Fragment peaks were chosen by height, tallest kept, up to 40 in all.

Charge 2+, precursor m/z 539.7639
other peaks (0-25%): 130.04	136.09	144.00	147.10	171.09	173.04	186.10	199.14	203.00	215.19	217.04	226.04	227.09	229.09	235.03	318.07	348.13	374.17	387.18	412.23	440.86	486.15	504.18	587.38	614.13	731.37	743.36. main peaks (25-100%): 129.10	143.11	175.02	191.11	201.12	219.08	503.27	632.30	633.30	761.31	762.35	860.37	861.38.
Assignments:
- 175.02: y1+ +R
- 374.17: y3+ +KA
- 503.27: y4+ +E
- 632.30: y5+ +E
- 761.31: y6+ +E
- 318.07: b2+ +K[Acetyl]M[Oxidation]
- 229.09: y2-NH3+
- 486.15: y4-NH3+
- 743.36: y6-H2O+
- 143.11: a1+
- 504.18: y4+ isotope
- 633.30: y5+ isotope
- 762.35: y6+ isotope
Plausible peptides:
1. K[Acetyl]M[Oxidation]EEEKAR (prob. 85%)
2. [Acetyl]-KM[Oxidation]EEEKAR (prob. 10%)
Elemental formula: C43H75N13O17S
Theoretical neutral mass: 1077.5125 Da
Share of listed intensity explained: 46%
Cleavages seen: 5 of 7
Precursor neutral mass: 1077.513 Da
Order taken from the database: K1-M2, K6-A7

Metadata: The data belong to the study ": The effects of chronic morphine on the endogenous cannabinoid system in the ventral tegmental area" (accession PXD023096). This one is from Rattus norvegicus. Sample conditions: strain: Sprague Dawley; material: ventral tegmental area tissue; extract: RIPA lysate, SDS-PAGE in-gel trypsin digest. Mass spectrometer: Orbitrap Fusion Lumos. Expect fragment mass errors of up to 0.5 m/z.